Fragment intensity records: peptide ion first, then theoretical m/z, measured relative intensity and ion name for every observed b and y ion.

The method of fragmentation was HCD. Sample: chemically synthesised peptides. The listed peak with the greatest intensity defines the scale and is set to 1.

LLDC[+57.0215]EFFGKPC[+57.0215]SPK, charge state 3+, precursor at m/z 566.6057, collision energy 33
[147.113:0.752] <y(1)>
[227.175:0.431] <b(2)>
[244.166:0.539] <y(2)>
[331.198:0.097] <y(3)>
[387.202:0.100] <y(7)++>
[534.271:0.247] <y(9)++>
[588.281:0.664] <y(5)>
[598.792:0.116] <y(10)++>
[678.807:0.403] <y(11)++>
[716.376:0.111] <y(6)>
[736.321:1.000] <y(12)++>
[773.397:0.567] <y(7)>
[792.863:0.381] <y(13)++>
[920.466:0.545] <y(8)>
[1067.534:0.235] <y(9)>

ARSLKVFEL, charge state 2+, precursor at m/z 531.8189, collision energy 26
[132.102:0.265] <y(1)>
[228.146:0.061] <b(2)>
[261.145:0.282] <y(2)>
[328.216:0.061] <b(6)++>
[401.750:0.494] <b(7)++>
[408.213:0.347] <y(3)>
[428.262:0.140] <b(4)>
[466.272:1.000] <b(8)++>
[556.357:0.492] <b(5)>
[655.425:0.828] <b(6)>
[802.493:0.799] <b(7)>
[835.492:0.058] <y(7)>

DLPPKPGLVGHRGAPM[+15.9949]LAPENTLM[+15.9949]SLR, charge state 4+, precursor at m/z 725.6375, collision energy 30
[175.119:0.053] <y(1)>
[229.118:0.114] <b(2)>
[288.203:0.011] <y(2)>
[326.171:0.032] <b(3)>
[375.235:0.033] <y(3)>
[465.933:0.046] <b(14)+++>
[498.284:0.042] <b(15)+++>
[522.270:0.076] <y(4)>
[538.774:0.540] <y(9)++>
[547.296:0.731] <b(16)+++>
[574.292:0.046] <y(10)++>
[584.991:0.216] <b(17)+++>
[608.670:0.033] <b(18)+++>
[634.367:0.008] <b(12)++>
[635.354:0.056] <y(5)>
[698.396:0.134] <b(14)++>
[736.402:0.059] <y(6)>
[820.440:0.561] <b(16)++>
[850.445:0.178] <y(7)>
[876.983:0.178] <b(17)++>
[891.144:0.047] <y(25)+++>
[912.501:0.211] <b(18)++>
[963.488:0.013] <y(17)++>
[979.488:0.081] <y(8)>
[1076.541:1.000] <y(9)>
[1147.578:0.024] <y(10)>

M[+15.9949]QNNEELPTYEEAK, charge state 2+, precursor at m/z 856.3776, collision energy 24
[147.113:0.016] <y(1)>
[218.150:0.062] <y(2)>
[276.101:0.241] <b(2)>
[347.193:0.073] <y(3)>
[390.144:0.061] <b(3)>
[476.235:0.144] <y(4)>
[504.187:0.071] <b(4)>
[633.230:0.146] <b(5)>
[639.298:0.069] <y(5)>
[740.346:0.022] <y(6)>
[762.272:0.127] <b(6)>
[837.399:1.000] <y(7)>
[875.356:0.273] <b(7)>
[950.483:0.247] <y(8)>
[1079.526:0.208] <y(9)>
[1208.568:0.136] <y(10)>
[1322.611:0.100] <y(11)>
[1436.654:0.149] <y(12)>

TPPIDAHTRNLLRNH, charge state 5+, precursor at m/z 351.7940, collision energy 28
[156.077:0.565] <y(1)>
[199.108:0.181] <b(2)>
[270.120:0.047] <y(2)>
[270.156:0.018] <y(4)++>
[296.160:0.052] <b(3)>
[326.698:0.015] <y(5)++>
[341.865:0.286] <y(8)+++>
[387.551:0.450] <y(9)+++>
[406.219:0.031] <b(11)+++>
[411.230:0.527] <y(10)+++>
[426.221:0.088] <y(3)>
[449.573:0.705] <y(11)+++>
[461.770:0.053] <y(7)++>
[487.267:0.469] <y(12)+++>
[495.262:0.053] <b(9)++>
[512.294:0.569] <y(8)++>
[519.618:0.234] <y(13)+++>
[524.271:0.024] <b(5)>
[539.305:0.218] <y(4)>
[552.283:0.136] <b(10)++>
[580.823:0.292] <y(9)++>
[616.342:0.404] <y(10)++>
[652.389:0.027] <y(5)>
[673.855:1.000] <y(11)++>
[730.397:0.242] <y(12)++>
[766.432:0.043] <y(6)>

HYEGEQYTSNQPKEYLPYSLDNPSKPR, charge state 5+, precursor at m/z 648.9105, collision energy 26
[175.119:0.016] <y(1)>
[244.100:0.004] <b(4)++>
[272.172:0.119] <y(2)>
[292.679:0.065] <y(5)++>
[301.130:0.185] <b(2)>
[308.622:0.081] <b(5)++>
[349.701:0.090] <y(6)++>
[372.651:0.093] <b(6)++>
[400.267:0.021] <y(3)>
[407.214:0.033] <y(7)++>
[425.223:0.588] <y(11)+++>
[430.172:0.096] <b(3)>
[454.183:0.037] <b(7)++>
[462.917:0.014] <y(12)+++>
[463.756:0.045] <y(8)++>
[487.194:0.192] <b(4)>
[487.299:0.023] <y(4)>
[504.707:0.069] <b(8)++>
[507.272:0.234] <y(9)++>
[517.272:0.012] <y(13)+++>
[584.352:0.149] <y(5)>
[588.804:0.147] <y(10)++>
[616.236:0.434] <b(5)>
[635.335:0.028] <y(16)+++>
[637.330:1.000] <y(11)++>
[693.872:0.020] <y(12)++>
[698.394:0.078] <y(6)>
[716.036:0.048] <y(18)+++>
[744.295:0.388] <b(6)>
[745.046:0.233] <y(19)+++>
[775.404:0.020] <y(13)++>
[778.729:0.540] <y(20)+++>
[813.421:0.078] <y(7)>
[833.083:0.279] <y(21)+++>
[846.368:0.066] <b(14)++>
[875.770:0.017] <y(22)+++>
[907.358:0.046] <b(7)>
[926.505:0.023] <y(8)>
[927.900:0.081] <b(15)++>
[952.499:0.047] <y(16)++>
[984.442:0.021] <b(16)++>
[1013.537:0.049] <y(9)>
[1176.601:0.021] <y(10)>
[1273.654:0.034] <y(11)>
[1337.539:0.023] <b(11)>

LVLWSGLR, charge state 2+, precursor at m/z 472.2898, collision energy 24
[175.119:0.010] <y(1)>
[213.160:0.497] <b(2)>
[288.203:0.004] <y(2)>
[309.672:0.009] <y(5)++>
[326.244:0.084] <b(3)>
[345.224:0.043] <y(3)>
[366.214:0.179] <y(6)++>
[415.748:0.007] <y(7)++>
[432.257:0.265] <y(4)>
[512.323:0.015] <b(4)>
[599.355:0.003] <b(5)>
[618.336:0.442] <y(5)>
[731.420:1.000] <y(6)>
[769.461:0.003] <b(7)>
[830.488:0.062] <y(7)>

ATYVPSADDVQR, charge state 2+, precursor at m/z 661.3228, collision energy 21
[173.092:0.012] <b(2)>
[175.119:0.003] <y(1)>
[303.178:0.003] <y(2)>
[336.155:0.237] <b(3)>
[402.246:0.003] <y(3)>
[435.224:0.314] <b(4)>
[444.215:0.195] <y(8)++>
[493.749:0.047] <y(9)++>
[517.273:0.005] <y(4)>
[532.277:0.007] <b(5)>
[575.280:0.024] <y(10)++>
[619.309:0.002] <b(6)>
[625.804:0.004] <y(11)++>
[632.300:0.012] <y(5)>
[690.346:0.004] <b(7)>
[703.337:0.006] <y(6)>
[790.369:0.021] <y(7)>
[805.373:0.002] <b(8)>
[887.422:1.000] <y(8)>
[986.490:0.041] <y(9)>
[1019.468:0.003] <b(10)>
[1149.553:0.017] <y(10)>

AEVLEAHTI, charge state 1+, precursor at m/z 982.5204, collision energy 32
[201.087:0.390] <b(2)>
[300.155:0.727] <b(3)>
[370.208:1.000] <y(3)>
[413.239:0.376] <b(4)>
[441.246:0.460] <y(4)>
[542.282:0.375] <b(5)>
[570.288:0.270] <y(5)>
[613.319:0.524] <b(6)>
[683.372:0.188] <y(6)>
[750.378:0.646] <b(7)>
[851.426:0.653] <b(8)>

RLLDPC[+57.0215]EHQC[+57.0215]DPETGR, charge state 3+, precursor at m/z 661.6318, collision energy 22
[333.188:0.046] <y(3)>
[481.703:0.021] <y(8)++>
[498.303:0.565] <b(4)>
[511.248:0.068] <b(8)++>
[550.233:0.046] <y(9)++>
[559.283:0.408] <y(5)>
[575.277:0.114] <b(9)++>
[655.292:0.066] <b(10)++>
[674.310:0.019] <y(6)>
[712.806:0.747] <b(11)++>
[743.296:1.000] <y(12)++>
[825.854:0.063] <b(13)++>
[834.341:0.054] <y(7)>
[876.377:0.018] <b(14)++>
[962.400:0.043] <y(8)>
[1021.488:0.018] <b(8)>

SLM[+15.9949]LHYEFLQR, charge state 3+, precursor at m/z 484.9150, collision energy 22
[175.119:0.009] <y(1)>
[201.123:0.118] <b(2)>
[208.634:0.007] <y(3)++>
[282.169:0.008] <y(4)++>
[299.655:0.009] <b(5)++>
[303.178:0.028] <y(2)>
[348.159:0.014] <b(3)>
[381.186:0.008] <b(6)++>
[416.262:0.032] <y(3)>
[428.222:0.011] <y(6)++>
[445.707:0.021] <b(7)++>
[461.243:0.007] <b(4)>
[496.751:0.083] <y(7)++>
[519.242:0.011] <b(8)++>
[553.293:0.135] <y(8)++>
[563.330:0.067] <y(4)>
[598.302:0.015] <b(5)>
[626.811:1.000] <y(9)++>
[683.353:0.082] <y(10)++>
[692.373:0.031] <y(5)>
[761.365:0.003] <b(6)>
[855.436:0.045] <y(6)>
[890.408:0.012] <b(7)>
[992.495:0.013] <y(7)>
[1037.476:0.008] <b(8)>

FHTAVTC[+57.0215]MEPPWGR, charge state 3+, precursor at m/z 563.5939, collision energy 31
[175.119:0.153] <y(1)>
[232.140:0.052] <y(2)>
[258.140:0.096] <y(4)++>
[285.135:0.071] <b(2)>
[306.666:0.363] <y(5)++>
[329.171:0.017] <b(6)++>
[386.182:0.062] <b(3)>
[409.187:0.012] <b(7)++>
[418.220:0.059] <y(3)>
[457.219:0.060] <b(4)>
[515.273:0.239] <y(4)>
[556.288:0.155] <b(5)>
[612.325:1.000] <y(5)>
[657.336:0.079] <b(6)>
[741.368:0.090] <y(6)>
[817.366:0.138] <b(7)>
[872.408:0.071] <y(7)>
[948.407:0.065] <b(8)>
[1077.449:0.042] <b(9)>